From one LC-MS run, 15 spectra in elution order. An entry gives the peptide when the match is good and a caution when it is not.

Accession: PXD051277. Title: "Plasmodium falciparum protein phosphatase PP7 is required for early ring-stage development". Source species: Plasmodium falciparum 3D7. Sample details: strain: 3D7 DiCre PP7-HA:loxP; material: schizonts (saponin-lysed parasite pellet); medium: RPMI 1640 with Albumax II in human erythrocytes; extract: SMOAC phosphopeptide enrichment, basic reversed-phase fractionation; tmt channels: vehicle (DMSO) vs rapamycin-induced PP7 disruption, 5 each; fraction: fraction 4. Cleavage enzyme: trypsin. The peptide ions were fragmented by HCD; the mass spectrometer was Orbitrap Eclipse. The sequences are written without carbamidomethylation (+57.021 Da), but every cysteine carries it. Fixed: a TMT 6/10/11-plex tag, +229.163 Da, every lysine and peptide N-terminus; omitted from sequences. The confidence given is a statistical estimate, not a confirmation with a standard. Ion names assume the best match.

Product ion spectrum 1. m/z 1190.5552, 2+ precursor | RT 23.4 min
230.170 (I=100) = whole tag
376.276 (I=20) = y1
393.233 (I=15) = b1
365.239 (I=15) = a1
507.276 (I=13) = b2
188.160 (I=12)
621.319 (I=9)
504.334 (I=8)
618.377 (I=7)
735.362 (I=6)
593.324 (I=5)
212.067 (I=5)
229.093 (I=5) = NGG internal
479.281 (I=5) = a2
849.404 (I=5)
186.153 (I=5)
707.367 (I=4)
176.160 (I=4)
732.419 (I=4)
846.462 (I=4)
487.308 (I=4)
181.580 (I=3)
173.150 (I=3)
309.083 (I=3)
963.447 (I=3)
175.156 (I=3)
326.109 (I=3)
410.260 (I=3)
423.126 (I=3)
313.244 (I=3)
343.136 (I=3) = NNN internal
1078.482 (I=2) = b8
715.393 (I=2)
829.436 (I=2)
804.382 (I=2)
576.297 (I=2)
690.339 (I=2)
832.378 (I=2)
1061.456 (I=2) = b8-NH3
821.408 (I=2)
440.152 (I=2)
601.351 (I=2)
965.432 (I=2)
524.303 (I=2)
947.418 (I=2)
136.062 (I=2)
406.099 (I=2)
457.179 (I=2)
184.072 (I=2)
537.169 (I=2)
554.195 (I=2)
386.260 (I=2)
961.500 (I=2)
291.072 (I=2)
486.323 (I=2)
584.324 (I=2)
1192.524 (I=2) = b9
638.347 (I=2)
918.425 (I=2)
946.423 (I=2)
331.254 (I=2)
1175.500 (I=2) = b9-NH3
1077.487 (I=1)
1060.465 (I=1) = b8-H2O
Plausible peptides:
- YNDGNNNGNNQNNGGNNK (confidence 70%)
- anything else (confidence 30%)
Measured neutral mass: 2379.096 Da

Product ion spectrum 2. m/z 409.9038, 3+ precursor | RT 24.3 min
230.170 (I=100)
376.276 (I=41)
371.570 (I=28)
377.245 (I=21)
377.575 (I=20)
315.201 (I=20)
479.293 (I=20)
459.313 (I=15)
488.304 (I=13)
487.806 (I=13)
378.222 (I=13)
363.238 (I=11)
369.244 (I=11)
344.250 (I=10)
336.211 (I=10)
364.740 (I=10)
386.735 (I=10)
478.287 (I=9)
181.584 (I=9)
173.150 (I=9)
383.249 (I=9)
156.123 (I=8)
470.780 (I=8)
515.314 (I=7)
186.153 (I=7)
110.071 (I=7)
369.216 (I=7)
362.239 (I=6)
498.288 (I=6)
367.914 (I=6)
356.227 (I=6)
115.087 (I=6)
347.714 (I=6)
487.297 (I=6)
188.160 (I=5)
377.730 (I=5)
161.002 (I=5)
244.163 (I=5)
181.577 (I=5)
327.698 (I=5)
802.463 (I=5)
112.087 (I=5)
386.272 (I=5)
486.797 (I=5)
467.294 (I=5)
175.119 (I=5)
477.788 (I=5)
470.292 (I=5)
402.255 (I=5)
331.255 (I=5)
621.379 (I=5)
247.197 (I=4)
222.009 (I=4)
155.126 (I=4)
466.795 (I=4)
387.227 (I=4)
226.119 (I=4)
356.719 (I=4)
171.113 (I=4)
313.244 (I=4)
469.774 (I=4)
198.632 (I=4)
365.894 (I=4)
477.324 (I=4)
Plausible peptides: no confident match
Measured neutral mass: 1226.690 Da

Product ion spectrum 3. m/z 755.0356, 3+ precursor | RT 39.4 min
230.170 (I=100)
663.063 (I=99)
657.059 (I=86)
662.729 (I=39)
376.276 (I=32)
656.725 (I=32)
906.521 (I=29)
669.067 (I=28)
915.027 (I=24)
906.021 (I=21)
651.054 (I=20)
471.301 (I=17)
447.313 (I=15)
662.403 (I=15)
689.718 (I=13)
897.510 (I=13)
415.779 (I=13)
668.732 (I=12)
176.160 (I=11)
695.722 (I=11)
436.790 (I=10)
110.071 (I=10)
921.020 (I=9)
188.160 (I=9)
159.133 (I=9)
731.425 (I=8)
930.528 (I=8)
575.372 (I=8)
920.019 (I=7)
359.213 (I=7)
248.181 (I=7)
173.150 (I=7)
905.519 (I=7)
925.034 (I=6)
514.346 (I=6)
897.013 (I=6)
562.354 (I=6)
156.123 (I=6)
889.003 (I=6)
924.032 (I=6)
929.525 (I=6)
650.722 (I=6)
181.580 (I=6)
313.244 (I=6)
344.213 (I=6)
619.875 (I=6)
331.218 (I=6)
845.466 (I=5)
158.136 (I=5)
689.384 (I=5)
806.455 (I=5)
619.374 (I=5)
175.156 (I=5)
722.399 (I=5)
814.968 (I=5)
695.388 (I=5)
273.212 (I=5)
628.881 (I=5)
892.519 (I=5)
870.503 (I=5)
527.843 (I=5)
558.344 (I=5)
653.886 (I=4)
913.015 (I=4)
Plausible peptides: no reliable match
Measured neutral mass: 2262.085 Da

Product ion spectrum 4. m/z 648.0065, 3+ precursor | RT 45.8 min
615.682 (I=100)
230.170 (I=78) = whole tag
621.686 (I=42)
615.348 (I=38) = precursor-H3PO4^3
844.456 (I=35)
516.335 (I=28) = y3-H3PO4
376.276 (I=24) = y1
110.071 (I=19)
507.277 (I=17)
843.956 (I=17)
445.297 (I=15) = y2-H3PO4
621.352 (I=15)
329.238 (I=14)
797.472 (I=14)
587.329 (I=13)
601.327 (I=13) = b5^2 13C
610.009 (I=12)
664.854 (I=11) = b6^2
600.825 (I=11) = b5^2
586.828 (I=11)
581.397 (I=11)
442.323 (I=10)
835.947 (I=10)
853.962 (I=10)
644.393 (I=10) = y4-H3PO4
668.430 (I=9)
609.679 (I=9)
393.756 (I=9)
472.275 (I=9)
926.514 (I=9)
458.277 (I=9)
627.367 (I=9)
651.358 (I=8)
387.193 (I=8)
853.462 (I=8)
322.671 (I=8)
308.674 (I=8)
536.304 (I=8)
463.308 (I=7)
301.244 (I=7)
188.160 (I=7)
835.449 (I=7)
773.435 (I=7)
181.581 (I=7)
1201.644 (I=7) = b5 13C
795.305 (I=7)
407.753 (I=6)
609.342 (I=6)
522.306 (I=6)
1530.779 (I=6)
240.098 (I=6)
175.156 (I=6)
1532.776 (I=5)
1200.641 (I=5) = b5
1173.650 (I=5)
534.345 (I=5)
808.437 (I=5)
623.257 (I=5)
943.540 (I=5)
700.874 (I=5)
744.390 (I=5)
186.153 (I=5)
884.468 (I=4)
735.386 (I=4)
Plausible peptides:
- EY(ph)LQKQAS(ph)K (confidence 75%)
- anything else (confidence 25%)
Measured neutral mass: 1940.998 Da

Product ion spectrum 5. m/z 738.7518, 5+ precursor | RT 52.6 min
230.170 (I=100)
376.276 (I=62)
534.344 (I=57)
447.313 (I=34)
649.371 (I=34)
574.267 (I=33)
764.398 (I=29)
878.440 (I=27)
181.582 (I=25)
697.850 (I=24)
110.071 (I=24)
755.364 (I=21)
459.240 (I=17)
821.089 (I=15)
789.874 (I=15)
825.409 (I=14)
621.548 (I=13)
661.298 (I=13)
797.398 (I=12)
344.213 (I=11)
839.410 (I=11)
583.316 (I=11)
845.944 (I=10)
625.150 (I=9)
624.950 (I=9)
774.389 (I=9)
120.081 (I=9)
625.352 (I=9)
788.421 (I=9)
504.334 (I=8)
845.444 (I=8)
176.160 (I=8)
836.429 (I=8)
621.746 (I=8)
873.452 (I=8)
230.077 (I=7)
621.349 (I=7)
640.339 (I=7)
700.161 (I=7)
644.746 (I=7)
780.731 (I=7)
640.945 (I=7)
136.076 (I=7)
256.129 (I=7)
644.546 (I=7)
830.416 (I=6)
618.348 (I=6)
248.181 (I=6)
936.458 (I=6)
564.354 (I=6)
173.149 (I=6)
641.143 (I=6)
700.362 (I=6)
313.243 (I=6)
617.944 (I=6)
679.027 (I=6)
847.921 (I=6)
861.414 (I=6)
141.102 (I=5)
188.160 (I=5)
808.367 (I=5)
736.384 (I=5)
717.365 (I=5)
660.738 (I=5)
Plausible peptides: unknown
Measured neutral mass: 3688.723 Da

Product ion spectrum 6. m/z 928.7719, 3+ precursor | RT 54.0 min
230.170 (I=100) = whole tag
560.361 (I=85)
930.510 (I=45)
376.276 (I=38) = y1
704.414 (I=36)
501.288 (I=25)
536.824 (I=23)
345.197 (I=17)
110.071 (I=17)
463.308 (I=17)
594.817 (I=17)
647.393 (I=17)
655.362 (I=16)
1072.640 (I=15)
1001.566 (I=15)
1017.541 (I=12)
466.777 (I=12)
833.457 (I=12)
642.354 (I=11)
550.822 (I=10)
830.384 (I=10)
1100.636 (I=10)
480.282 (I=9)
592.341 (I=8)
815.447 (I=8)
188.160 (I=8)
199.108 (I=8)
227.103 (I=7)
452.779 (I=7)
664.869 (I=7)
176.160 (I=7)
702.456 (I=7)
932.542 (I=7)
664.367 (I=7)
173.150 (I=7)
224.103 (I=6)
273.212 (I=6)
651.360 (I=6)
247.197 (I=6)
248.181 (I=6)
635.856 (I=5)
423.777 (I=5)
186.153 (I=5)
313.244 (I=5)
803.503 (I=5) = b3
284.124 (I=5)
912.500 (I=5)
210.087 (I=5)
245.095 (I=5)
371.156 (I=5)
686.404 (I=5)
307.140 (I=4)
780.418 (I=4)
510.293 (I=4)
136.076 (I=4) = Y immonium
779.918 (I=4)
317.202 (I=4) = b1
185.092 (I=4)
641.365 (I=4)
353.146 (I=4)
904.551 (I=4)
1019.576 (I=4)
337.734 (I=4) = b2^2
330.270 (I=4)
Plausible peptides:
- SKEGAS(ph)Y(ph)CNM(ox)CKEK (confidence 40%)
- anything else (confidence 60%)
Measured neutral mass: 2783.294 Da

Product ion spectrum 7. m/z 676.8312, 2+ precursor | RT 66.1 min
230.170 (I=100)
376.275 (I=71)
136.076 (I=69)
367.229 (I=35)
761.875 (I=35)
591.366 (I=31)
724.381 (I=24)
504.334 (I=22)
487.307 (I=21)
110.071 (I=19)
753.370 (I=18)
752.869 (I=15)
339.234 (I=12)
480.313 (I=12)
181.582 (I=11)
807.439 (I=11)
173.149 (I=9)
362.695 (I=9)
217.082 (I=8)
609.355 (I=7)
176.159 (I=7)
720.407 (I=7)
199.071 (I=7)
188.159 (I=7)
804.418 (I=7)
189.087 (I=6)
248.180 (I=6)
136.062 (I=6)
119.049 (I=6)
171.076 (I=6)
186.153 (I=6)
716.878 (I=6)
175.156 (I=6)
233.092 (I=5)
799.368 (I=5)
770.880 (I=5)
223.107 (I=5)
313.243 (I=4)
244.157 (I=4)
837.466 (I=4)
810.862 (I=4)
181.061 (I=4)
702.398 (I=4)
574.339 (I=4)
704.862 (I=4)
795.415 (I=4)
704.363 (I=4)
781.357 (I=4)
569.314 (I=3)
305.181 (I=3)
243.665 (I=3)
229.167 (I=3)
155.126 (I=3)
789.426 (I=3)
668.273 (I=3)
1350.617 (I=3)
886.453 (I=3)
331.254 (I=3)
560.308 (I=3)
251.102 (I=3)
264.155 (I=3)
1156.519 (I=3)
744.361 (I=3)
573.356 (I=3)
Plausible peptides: unassigned
Measured neutral mass: 1351.648 Da

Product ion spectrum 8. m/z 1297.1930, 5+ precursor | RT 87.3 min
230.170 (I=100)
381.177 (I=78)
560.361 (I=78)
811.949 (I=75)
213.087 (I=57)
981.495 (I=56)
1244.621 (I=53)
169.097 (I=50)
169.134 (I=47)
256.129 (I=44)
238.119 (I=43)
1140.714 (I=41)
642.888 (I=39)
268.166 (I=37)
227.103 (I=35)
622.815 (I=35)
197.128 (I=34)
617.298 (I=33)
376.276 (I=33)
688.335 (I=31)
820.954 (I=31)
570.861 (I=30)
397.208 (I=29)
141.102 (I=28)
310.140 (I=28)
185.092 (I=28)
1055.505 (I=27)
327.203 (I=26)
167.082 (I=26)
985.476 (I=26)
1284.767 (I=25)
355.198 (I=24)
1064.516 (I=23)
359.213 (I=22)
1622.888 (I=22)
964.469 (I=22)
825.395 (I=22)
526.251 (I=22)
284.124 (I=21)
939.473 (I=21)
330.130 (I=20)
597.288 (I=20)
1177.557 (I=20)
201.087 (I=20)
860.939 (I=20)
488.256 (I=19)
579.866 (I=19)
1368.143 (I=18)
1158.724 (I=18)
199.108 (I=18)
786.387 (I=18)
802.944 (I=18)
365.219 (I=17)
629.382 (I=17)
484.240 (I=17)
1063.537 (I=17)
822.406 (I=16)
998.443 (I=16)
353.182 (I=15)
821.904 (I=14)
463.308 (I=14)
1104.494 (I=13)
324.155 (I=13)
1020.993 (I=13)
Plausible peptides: unidentified
Measured neutral mass: 6480.929 Da

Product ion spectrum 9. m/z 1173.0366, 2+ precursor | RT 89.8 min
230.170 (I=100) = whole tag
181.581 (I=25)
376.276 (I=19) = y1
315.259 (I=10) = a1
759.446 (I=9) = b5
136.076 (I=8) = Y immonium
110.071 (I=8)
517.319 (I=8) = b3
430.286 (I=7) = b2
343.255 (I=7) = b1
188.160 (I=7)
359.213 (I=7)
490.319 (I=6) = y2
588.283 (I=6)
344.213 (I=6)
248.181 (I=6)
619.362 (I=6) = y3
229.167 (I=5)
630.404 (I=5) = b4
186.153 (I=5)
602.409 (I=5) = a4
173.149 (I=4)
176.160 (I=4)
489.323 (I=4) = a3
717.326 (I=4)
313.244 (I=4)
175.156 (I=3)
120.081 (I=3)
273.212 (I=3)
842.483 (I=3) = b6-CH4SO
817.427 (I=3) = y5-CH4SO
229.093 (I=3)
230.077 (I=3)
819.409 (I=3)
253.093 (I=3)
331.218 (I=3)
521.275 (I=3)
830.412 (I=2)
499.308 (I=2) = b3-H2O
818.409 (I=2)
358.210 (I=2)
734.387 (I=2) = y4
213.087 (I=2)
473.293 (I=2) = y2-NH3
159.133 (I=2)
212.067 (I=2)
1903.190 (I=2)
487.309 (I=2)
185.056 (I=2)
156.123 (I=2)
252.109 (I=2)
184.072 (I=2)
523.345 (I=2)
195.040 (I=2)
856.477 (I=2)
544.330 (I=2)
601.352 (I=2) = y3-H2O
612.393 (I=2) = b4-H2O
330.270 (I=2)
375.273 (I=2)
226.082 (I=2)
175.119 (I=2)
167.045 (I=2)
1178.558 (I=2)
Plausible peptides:
- ISSIEM(ox)VS(ph)YEM(ox)DENK (confidence 60%)
- ISSIEM(ox)VSY(ph)EM(ox)DENK (confidence 40%)
The site of the modification is ambiguous.
Measured neutral mass: 2344.059 Da

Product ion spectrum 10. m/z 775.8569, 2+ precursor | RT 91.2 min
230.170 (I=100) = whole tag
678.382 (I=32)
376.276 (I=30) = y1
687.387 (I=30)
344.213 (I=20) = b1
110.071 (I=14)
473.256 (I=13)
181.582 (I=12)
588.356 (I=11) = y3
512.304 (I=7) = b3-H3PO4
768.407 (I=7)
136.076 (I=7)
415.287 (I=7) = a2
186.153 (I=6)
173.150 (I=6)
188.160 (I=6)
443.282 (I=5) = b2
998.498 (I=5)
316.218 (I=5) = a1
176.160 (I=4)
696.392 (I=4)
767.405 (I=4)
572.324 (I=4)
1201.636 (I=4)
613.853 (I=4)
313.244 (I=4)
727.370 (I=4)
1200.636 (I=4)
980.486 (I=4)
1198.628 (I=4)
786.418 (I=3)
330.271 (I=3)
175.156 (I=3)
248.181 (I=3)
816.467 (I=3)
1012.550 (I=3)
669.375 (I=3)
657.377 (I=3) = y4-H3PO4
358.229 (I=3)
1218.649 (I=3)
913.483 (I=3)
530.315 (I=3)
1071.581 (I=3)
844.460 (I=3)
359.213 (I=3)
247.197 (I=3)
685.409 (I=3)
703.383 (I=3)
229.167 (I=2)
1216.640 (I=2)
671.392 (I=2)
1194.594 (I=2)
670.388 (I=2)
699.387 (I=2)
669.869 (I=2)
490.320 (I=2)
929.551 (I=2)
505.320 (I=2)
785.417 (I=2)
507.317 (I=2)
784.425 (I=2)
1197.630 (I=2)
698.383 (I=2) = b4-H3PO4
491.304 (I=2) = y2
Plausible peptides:
- NVS(ph)WS(ph)PDK (confidence 95%)
PTMs: phosphorylation on S3 and phosphorylation on S5
Formula: C57[13C]8H103N13[15N]2O24P2
Cleavages seen: 5 of 7
Measured neutral mass: 1549.699 Da

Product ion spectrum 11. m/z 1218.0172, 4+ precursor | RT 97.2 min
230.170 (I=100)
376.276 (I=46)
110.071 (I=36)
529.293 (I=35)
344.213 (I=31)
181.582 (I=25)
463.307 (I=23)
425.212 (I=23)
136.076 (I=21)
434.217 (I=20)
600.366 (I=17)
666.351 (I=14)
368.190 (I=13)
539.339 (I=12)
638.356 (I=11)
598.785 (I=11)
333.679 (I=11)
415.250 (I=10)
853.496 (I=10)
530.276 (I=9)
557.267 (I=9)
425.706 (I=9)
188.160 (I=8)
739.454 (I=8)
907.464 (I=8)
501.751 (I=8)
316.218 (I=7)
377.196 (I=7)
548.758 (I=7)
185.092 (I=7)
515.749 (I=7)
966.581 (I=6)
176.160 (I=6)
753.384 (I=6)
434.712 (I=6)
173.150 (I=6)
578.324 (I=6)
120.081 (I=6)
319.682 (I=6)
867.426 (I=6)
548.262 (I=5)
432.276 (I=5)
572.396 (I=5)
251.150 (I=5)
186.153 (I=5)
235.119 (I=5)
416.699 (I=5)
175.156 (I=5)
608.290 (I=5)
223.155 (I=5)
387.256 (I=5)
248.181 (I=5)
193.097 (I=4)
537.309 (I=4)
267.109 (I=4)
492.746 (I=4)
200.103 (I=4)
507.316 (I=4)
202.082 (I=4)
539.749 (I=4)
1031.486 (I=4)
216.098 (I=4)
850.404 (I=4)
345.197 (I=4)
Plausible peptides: unassigned
Measured neutral mass: 4868.040 Da

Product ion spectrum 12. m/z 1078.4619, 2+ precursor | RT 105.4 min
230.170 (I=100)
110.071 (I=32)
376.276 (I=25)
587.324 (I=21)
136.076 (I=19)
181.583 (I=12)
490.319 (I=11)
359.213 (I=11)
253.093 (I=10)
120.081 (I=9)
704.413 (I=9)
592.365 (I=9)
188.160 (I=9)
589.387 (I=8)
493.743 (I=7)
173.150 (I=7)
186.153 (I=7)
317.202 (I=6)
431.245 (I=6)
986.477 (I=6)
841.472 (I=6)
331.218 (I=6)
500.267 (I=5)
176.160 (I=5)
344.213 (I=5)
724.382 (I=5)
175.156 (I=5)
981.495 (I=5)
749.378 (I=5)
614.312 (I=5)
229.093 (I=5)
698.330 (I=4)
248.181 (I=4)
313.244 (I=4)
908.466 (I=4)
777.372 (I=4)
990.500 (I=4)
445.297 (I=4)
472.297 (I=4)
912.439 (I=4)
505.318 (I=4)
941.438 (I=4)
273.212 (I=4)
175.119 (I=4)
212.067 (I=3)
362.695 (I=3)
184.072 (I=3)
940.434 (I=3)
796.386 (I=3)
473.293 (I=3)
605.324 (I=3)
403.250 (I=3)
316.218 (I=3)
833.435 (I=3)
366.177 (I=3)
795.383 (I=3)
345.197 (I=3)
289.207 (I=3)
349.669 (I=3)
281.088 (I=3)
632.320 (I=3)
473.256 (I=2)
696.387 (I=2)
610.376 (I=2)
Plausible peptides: unassigned
Measured neutral mass: 2154.909 Da

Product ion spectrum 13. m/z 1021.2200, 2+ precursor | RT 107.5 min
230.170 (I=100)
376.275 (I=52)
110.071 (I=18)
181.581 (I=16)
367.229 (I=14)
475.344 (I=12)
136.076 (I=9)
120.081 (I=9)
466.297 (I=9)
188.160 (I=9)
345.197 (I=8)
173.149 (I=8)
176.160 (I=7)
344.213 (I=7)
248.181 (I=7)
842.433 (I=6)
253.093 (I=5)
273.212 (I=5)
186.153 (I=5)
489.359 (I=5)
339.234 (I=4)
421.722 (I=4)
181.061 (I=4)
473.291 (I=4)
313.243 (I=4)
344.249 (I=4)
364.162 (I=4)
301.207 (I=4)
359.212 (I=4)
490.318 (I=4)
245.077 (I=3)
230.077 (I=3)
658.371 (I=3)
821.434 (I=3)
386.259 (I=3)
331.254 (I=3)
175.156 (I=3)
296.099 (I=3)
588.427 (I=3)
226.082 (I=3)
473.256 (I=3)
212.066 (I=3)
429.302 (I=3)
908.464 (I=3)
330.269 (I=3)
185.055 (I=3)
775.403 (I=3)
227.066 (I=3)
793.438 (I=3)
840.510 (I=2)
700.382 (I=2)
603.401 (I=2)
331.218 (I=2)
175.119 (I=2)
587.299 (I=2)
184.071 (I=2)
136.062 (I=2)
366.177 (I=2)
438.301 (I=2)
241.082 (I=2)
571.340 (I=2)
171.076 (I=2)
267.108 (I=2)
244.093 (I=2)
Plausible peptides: unassigned
Measured neutral mass: 2040.425 Da

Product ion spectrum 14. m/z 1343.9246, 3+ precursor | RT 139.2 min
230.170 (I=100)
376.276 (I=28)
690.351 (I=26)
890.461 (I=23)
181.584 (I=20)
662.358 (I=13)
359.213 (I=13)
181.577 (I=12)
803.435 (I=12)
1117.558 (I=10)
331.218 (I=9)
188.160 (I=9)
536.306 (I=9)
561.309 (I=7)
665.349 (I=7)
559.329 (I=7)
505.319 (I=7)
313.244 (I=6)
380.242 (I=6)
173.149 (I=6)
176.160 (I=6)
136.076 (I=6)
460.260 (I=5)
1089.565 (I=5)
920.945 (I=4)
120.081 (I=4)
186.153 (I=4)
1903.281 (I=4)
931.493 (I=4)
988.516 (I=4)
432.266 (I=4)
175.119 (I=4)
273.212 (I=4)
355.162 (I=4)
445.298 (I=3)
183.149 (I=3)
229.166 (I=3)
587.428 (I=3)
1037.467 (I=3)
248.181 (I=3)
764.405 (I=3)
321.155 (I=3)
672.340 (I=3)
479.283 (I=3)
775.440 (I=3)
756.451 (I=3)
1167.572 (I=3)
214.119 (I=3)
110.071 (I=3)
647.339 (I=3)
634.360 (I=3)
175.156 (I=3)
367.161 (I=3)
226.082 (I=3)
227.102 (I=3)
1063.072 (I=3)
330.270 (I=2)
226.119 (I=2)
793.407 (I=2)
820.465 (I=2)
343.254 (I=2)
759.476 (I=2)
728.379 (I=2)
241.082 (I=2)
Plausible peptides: unassigned
Measured neutral mass: 4028.752 Da

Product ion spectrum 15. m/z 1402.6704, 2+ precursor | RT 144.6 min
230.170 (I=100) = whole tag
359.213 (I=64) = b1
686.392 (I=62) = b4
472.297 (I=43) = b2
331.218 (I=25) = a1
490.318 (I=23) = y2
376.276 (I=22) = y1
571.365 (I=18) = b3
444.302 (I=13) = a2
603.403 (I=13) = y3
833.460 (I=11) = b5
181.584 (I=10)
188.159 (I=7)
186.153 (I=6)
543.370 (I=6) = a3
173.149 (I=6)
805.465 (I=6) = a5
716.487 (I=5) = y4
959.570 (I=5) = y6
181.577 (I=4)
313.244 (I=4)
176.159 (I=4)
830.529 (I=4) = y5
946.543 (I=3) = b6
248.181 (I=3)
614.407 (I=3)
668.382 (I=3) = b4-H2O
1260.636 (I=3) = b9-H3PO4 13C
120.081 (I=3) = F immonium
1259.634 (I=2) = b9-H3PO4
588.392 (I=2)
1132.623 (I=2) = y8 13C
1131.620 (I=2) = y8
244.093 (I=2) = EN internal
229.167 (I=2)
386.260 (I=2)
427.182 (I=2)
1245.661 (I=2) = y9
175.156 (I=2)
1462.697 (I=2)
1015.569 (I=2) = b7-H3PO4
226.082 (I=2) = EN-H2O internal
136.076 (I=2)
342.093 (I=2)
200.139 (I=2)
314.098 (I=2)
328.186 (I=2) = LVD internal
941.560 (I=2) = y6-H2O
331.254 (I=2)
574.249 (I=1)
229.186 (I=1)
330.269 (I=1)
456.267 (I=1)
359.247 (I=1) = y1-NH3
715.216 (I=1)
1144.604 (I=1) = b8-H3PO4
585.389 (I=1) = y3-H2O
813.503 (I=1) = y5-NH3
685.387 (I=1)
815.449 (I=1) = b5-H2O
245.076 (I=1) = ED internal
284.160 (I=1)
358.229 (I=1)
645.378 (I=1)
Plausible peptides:
- ELVDFLS(ph)EDSDNGDENLLNK (confidence 75%)
- ELVDFLSEDS(ph)DNGDENLLNK (confidence 25%)
The site of the modification is ambiguous.
Measured neutral mass: 2803.326 Da